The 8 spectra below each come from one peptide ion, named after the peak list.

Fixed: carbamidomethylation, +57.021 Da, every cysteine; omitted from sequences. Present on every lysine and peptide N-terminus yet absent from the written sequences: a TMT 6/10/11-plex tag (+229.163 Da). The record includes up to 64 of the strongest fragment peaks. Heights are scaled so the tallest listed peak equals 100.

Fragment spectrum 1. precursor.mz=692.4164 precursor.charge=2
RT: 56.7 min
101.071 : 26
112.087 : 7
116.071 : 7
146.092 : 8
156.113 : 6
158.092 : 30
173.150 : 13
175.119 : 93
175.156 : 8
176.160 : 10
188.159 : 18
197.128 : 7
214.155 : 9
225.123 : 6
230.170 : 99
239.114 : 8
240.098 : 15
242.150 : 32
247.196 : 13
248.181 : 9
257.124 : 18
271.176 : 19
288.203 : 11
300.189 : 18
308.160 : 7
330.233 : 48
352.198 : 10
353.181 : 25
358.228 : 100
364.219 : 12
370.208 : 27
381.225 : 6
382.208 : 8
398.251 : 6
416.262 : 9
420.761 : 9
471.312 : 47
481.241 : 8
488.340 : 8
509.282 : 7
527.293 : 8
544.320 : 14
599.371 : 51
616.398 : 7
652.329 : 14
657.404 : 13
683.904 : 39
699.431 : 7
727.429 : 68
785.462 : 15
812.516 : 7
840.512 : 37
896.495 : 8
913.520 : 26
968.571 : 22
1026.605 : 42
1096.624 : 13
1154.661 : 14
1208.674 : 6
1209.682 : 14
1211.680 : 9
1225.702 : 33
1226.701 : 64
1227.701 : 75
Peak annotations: imm. Q (101.071), imm. R-NH3 (112.087), y(1)-NH3 (158.092), y(1) (175.119), int(LQ-CO) (214.155), whole tag (230.170), int(LQ) (242.150), int(QQ) (257.124), y(2)-NH3 (271.176), y(2) (288.203), a(1) (330.233), b(1) (358.228), int(LQQ) (370.208), y(3)-H2O (398.251), y(3) (416.262), b(2) (471.312), y(4)-NH3 (527.293), y(4) (544.320), b(3) (599.371), y(5) (657.404), prec-NH3 2+ (683.904), a(4) (699.431), b(4) (727.429), y(6) (785.462), a(5) (812.516), b(5) (840.512), y(7)-NH3 (896.495), y(7) (913.520), b(6) (968.571), y(8) (1026.605), b(7) (1096.624)
Best hit: QLQQLQQLR
Confidence: 99%
Modifications: only the fixed ones; Intensity explained: 66%

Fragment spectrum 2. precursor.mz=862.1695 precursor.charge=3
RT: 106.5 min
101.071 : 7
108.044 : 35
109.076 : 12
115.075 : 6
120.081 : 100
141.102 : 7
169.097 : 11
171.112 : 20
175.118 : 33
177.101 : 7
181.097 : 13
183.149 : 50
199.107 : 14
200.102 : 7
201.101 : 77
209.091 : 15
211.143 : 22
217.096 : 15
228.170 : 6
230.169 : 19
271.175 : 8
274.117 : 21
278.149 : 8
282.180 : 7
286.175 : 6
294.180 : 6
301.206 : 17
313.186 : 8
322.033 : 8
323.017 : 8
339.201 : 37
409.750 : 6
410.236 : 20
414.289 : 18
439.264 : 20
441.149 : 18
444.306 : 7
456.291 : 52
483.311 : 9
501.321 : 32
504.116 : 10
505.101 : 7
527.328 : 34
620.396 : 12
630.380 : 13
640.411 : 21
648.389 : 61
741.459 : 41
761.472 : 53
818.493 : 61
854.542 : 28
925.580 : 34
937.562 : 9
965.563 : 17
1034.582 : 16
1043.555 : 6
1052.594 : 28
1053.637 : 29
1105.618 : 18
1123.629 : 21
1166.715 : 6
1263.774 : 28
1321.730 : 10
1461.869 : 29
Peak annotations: imm. Q (101.071), imm. F (120.081), int(AP-CO) (141.102), int(AP) (169.097), int(LG) (171.112), y(1) (175.118), int(PT-H2O) (181.097), int(PI-CO) (183.149), int(PT) (199.107), int(QA) (200.102), int(PI) (211.143), whole tag (230.169), y(2)-NH3 (271.175), int(LAP) (282.180), int(ALT) (286.175), b(1) (301.206), int(IQA) (313.186), int(PIQ) (339.201), int(PIQA) (410.236), b(2) (414.289), y(4)-NH3 (439.264), y(4) (456.291), b(3)-H2O (483.311), b(3) (501.321), y(5) (527.328), a(4) (620.396), b(4)-H2O (630.380), y(6) (640.411), b(4) (648.389), y(7) (741.459), b(5) (761.472), b(6) (818.493), y(8) (854.542), y(9) (925.580), a(7) (937.562), b(7) (965.563), b(8)-H2O (1034.582), b(8) (1052.594), y(10) (1053.637), b(9)-H2O (1105.618), b(9) (1123.629), y(11) (1166.715), y(12) (1263.774), b(11) (1321.730), y(14) (1461.869)
Best hit: ALSFLGFSAPTPIQALTLAPAIR
Confidence: 99%
Modifications: only the fixed ones; Intensity explained: 80%

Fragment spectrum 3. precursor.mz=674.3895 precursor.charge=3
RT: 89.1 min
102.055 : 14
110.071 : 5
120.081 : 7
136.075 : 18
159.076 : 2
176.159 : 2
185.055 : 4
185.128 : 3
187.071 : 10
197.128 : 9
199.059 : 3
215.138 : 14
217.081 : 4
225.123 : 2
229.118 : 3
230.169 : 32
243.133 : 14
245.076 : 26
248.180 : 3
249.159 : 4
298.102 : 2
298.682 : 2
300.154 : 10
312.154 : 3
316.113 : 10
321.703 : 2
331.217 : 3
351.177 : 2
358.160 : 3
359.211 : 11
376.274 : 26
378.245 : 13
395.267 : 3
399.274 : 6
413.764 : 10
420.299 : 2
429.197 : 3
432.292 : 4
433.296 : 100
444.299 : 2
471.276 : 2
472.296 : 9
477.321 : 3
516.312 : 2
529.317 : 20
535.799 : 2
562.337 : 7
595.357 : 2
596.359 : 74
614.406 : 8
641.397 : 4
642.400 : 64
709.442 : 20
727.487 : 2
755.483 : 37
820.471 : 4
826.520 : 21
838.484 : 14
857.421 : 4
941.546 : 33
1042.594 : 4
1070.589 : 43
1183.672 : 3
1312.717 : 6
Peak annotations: imm. E (102.055), imm. Y (136.075), int(AD-CO) (159.076), int(LA) (185.128), int(AD) (187.071), int(EI-CO) (215.138), int(DE-CO) (217.081), int(EI-H2O) (225.123), whole tag (230.169), int(EI) (243.133), int(DE) (245.076), int(ADE-H2O) (298.102), y(3) 2+ (298.682), int(LAD) (300.154), int(ADE) (316.113), a(1) (331.217), int(DEI) (358.160), b(1) (359.211), y(1) (376.274), int(LADE) (429.197), y(2) (433.296), a(2) (444.299), b(2) (472.296), b(3) (529.317), y(3) (596.359), a(4) (614.406), b(4) (642.400), y(4) (709.442), a(5) (727.487), b(5) (755.483), y(5)-H2O (820.471), b(6) (826.520), y(5) (838.484), b(7) (941.546), a(8) (1042.594), b(8) (1070.589), b(9) (1183.672), b(10) (1312.717)
Best hit: EIGLLADEIEIYGK
Confidence: 99%
Modifications: only the fixed ones; Intensity explained: 86%

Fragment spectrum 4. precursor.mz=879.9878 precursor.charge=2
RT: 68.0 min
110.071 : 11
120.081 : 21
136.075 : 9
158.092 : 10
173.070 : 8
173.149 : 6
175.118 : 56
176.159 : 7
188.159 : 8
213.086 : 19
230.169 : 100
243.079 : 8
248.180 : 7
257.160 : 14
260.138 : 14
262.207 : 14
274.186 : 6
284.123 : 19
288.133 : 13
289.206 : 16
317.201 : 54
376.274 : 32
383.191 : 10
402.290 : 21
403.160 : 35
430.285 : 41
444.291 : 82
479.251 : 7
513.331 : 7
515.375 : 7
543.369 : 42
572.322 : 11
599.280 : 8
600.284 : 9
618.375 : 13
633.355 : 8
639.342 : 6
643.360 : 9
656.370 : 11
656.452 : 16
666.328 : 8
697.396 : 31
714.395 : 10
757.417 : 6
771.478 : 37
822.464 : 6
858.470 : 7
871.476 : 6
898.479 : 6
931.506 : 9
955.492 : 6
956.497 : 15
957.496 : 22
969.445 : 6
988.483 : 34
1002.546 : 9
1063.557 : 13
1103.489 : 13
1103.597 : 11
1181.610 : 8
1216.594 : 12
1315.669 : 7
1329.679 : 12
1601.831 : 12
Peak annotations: y(1)-NH3 (158.092), y(1) (175.118), int(PD) (213.086), whole tag (230.169), y(2)-NH3 (257.160), y(2) (274.186), int(PDA) (284.123), a(1) (289.206), b(1) (317.201), int(PDAV) (383.191), a(2) (402.290), b(2) (430.285), y(4) (444.291), a(3) (515.375), b(3) (543.369), y(11)-NH3 2+ (600.284), y(6)-NH3 (639.342), y(6) (656.370), b(4) (656.452), y(7) (757.417), b(5) (771.478), prec-NH3 2+ (871.476), b(6) (931.506), y(9) (988.483), b(7) (1002.546), b(8) (1103.597), y(11) (1216.594), b(10) (1315.669), y(12) (1329.679)
Best hit: SILLDCATPDAVVR
Confidence: 90%
Modifications: only the fixed ones; Intensity explained: 62%

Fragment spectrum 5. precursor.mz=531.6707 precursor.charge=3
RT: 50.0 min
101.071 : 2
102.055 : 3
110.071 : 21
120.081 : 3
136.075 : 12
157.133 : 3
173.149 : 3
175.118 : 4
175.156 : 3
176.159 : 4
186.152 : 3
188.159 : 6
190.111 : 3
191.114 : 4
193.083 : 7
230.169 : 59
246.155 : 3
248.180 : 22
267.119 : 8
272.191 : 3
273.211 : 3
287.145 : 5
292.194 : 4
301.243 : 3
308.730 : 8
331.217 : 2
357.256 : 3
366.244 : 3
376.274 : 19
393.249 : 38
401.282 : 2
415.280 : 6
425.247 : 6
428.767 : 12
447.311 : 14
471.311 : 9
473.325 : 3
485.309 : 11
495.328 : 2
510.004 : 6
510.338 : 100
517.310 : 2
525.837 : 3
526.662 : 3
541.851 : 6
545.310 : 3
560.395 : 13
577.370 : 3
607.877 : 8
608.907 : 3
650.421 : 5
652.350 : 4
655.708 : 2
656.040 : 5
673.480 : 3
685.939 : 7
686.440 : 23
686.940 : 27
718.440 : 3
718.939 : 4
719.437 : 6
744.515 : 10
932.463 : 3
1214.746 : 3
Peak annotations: whole tag (230.169), y(3)-NH3 2+ (272.191), y(1) (376.274), b(3) 2+ (425.247), y(2) (447.311), prec-CH4SO 3+ (510.338), b(5) 2+ (517.310), y(3) (560.395), y(7) 2+ (608.907), y(4) (673.480), y(5) (744.515)
Best hit: M[Oxidation]KDAIIAK
Confidence: 90%
Modifications: oxidation on M1; Intensity explained: 40%

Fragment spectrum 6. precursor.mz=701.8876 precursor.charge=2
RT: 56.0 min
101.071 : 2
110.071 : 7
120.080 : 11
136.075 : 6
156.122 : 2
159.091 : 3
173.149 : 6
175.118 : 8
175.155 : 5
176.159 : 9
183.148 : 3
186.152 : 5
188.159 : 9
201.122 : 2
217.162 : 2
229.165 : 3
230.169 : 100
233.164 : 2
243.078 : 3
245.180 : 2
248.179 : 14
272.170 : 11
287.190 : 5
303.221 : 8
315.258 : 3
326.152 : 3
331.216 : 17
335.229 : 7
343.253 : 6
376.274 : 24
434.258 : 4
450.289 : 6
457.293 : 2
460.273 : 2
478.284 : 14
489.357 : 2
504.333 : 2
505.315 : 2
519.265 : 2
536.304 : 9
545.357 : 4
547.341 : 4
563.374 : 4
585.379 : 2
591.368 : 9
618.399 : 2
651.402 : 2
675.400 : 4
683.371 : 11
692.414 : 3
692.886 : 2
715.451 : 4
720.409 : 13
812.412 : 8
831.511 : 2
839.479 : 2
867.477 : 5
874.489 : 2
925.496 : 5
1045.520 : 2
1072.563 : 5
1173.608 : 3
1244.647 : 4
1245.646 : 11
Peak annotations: imm. F (120.080), whole tag (230.169), a(1) (303.221), b(1) (331.216), y(1) (376.274), a(2) (450.289), b(2)-H2O (460.273), b(2) (478.284), y(2) (536.304), a(3) (563.374), b(3) (591.368), y(3) (683.371), a(4) (692.414), prec-H2O 2+ (692.886), b(4) (720.409), y(4) (812.412), a(5) (839.479), b(5) (867.477), y(5) (925.496), y(6) (1072.563)
Best hit: TFLEFCK
Confidence: 99%
Modifications: only the fixed ones; Intensity explained: 58%

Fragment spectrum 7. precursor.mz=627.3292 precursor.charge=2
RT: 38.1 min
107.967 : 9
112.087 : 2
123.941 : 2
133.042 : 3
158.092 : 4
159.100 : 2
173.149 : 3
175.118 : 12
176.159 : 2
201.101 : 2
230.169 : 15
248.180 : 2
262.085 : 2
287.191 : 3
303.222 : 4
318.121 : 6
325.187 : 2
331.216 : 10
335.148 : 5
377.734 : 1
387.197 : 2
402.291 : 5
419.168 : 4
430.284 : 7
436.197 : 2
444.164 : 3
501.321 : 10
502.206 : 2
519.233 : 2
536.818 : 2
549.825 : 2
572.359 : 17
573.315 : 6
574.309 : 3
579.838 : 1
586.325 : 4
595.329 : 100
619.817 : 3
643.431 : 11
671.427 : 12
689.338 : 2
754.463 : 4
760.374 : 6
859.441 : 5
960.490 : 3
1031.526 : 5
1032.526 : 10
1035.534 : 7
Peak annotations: imm. R-NH3 (112.087), imm. C(cam) (133.042), y(1)-NH3 (158.092), y(1) (175.118), whole tag (230.169), a(1) (303.222), y(2)-NH3 (318.121), b(1) (331.216), y(2) (335.148), a(2) (402.291), y(3)-NH3 (419.168), b(2) (430.284), y(3) (436.197), b(3) (501.321), y(4)-CH4SO (519.233), b(4) (572.359), prec-CH4SO 2+ (595.329), a(5) (643.431), b(5) (671.427), y(6)-CH4SO (689.338), b(6)-CH4SO (754.463), y(7)-CH4SO (760.374), y(8)-CH4SO (859.441)
Best hit: TVAAVM[Oxidation]TCR
Confidence: 99%
Modifications: oxidation on M6; Intensity explained: 75%

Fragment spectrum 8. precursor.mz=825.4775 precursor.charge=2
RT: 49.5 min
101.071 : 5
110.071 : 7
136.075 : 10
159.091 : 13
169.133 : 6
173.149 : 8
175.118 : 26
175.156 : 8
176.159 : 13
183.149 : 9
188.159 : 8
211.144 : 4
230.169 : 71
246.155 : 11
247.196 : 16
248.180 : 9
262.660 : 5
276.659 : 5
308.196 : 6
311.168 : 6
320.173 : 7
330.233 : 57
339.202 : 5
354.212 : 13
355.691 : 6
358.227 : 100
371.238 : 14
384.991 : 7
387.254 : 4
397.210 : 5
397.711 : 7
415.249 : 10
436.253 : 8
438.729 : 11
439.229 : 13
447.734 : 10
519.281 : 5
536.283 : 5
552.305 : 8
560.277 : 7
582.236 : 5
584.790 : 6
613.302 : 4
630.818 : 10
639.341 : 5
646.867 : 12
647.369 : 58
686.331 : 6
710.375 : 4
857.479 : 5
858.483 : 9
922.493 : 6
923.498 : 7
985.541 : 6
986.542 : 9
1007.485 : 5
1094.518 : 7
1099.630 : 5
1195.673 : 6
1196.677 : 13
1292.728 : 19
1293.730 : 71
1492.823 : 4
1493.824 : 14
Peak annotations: imm. Q (101.071), y(1) (175.118), whole tag (230.169), int(PPI) (308.196), a(1) (330.233), int(PIQ) (339.202), y(3)-NH3 (354.212), b(1) (358.227), y(3) (371.238), int(PPIQ) (436.253), y(13) 2+ (646.867), y(9) (857.479), y(10) (985.541), y(12) (1195.673), y(13) (1292.728)
Best hit: QPPIQSTAGAVPVR
Confidence: 90%
Modifications: only the fixed ones; Intensity explained: 42%

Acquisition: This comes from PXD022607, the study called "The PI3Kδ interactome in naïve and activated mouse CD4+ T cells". Species: Mus musculus. Experimental condition: material: CD4+ T cell blasts; extract: streptavidin affinity purification; mixed: p110δ-AviTag vs control pull-down, unstimulated vs TCR-stimulated. The protein sample was treated with trypsin for digestion. Data were collected with HCD fragmentation on Q Exactive Plus.